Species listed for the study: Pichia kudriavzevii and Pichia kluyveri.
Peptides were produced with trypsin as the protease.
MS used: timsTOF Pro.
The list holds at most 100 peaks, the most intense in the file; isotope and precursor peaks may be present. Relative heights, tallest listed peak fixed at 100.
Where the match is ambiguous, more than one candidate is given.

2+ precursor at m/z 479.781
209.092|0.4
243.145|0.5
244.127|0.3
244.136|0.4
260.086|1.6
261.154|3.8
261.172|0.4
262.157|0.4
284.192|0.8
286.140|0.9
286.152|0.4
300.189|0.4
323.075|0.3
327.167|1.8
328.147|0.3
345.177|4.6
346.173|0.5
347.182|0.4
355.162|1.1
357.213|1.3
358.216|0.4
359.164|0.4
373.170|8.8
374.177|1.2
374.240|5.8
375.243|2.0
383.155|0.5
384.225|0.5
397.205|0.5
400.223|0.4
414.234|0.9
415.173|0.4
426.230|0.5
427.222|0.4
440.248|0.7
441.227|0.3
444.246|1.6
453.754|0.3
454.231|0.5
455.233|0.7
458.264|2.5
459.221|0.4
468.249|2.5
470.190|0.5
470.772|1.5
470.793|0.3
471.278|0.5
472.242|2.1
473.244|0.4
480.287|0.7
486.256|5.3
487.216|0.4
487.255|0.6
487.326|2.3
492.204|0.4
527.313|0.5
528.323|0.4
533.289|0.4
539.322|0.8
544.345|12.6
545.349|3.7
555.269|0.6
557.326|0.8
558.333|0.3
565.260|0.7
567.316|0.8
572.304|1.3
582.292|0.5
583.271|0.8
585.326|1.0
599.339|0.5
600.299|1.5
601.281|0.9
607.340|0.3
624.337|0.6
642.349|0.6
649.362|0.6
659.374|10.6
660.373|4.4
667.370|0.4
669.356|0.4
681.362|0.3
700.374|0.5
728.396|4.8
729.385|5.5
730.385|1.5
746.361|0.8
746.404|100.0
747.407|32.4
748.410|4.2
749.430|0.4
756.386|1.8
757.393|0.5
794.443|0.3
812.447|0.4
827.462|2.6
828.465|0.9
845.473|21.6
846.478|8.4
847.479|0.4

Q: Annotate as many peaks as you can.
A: y2 +NK = 261.154, y3 +I = 374.240, y4 +L = 487.326, y5 +G = 544.345, y6 +D = 659.374, y7 +S = 746.404, y8 +V = 845.473, b3 +LVS = 300.189, b5 +DG = 472.242, b6 +L = 585.326, b8 +IN = 812.447, y2-H2O = 243.145, y2-NH3 = 244.127, y3-NH3 = 357.213, y6-NH3 = 642.349, y7-H2O = 728.396, y7-NH3 = 729.385, y8-H2O = 827.462, y8-H2O++ = 414.234, b4-H2O = 397.205, b5-H2O = 454.231, b6-H2O = 567.316, b8-H2O = 794.443, a5 = 444.246, parent-H2O++ = 470.772, SDG internal = 260.086, DGL internal = 286.140, SDGL internal = 373.170, y2 M+1 = 262.157, y3-NH3 M+1 = 358.216, SDGL internal M+1 = 374.177, y3 M+1 = 375.243, parent-H2O++ M+1 = 471.278, b5 M+1 = 473.244, y5 M+1 = 545.349, y6 M+1 = 660.373, y7-NH3 M+1 = 730.385, y7 M+1 = 747.407, y7 M+2 = 748.410, y8-H2O M+1 = 828.465, y8 M+1 = 846.478, y8 M+2 = 847.479

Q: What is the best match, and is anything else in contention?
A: LVSDGLINK
Probability correct: 99%

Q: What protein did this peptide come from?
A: candidapepsin (DAPK24_013270, A0AAV5R168, Pichia kluyveri), residues 226 to 234.

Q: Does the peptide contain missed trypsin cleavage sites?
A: Count: 0.

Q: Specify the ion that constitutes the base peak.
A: Assignment for m/z 746.404: y7, i.e. the last 7 residues (SDGLINK), charge 1+.